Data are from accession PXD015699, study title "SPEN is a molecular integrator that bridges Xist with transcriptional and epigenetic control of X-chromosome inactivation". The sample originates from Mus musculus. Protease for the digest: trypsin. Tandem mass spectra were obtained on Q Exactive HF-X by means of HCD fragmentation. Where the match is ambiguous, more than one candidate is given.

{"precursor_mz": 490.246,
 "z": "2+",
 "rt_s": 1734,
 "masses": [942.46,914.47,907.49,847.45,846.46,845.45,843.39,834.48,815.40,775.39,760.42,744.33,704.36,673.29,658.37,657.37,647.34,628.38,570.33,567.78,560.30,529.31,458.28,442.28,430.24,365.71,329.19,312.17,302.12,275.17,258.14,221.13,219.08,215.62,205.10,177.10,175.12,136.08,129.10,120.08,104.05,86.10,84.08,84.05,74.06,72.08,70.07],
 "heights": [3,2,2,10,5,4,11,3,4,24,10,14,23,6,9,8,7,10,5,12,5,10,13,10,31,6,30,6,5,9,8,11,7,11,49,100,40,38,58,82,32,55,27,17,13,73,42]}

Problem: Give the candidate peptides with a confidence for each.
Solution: {"GFAGSGDLQK": "near certain, 99%"}

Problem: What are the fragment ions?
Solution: imm. Q-NH3 at 84.05, imm. K-NH3 at 84.08, imm. L/I at 86.10, imm. F at 120.08, y1-H2O at 129.10, a2 at 177.10, b2 at 205.10, y2-NH3 at 258.14, y2 at 275.17, y5 at 560.30, y6 at 647.34, y7 at 704.36, y8 at 775.39
Probably mixed in: RNEESGAVVVPGTR (3+), giving y1 at 175.12, y4 at 430.24, y5 at 529.31, y6 at 628.38, b6 at 673.29, b7 at 744.33, b8 at 843.39, b9 at 942.46